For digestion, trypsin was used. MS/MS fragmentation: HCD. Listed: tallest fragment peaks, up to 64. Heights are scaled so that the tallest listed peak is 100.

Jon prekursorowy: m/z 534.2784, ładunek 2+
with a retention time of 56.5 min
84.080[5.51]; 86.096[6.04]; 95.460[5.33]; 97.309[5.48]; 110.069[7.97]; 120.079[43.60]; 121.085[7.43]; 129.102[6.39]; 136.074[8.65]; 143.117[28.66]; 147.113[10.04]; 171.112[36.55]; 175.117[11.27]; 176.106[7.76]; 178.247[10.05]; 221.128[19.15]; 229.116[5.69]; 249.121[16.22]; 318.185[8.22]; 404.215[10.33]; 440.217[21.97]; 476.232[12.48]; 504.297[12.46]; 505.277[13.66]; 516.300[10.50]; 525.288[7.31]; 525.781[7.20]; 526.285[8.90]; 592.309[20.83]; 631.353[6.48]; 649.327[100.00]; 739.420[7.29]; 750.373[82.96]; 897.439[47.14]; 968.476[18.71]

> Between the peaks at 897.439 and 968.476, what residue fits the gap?
Here the gap is 71.037, a match for alanine (A) with its residue mass of 71.037.

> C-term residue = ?
Arginine, symbol R.

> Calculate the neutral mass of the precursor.
1066.542 Da, where the mass equals 2 times (m/z − 1.00728).

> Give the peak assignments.
immonium F (120.08), a2 (143.12), b2 (171.11), y1 (175.12), int(FT-CO) (221.13), int(FT) (249.12), b3 (318.19), y9-H2O^2 (440.22), y10-NH3^2 (476.23), y5 (505.28), y6 (592.31), y7 (649.33), y8 (750.37), y9 (897.44), y10 (968.48)

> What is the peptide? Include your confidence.
VAFTGSTATGR [confident, 99%]

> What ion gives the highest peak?
m/z 649.327 is assigned as y7, that is, the last 7 residues (GSTATGR), charge 1+.

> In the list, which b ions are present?
b2 and b3.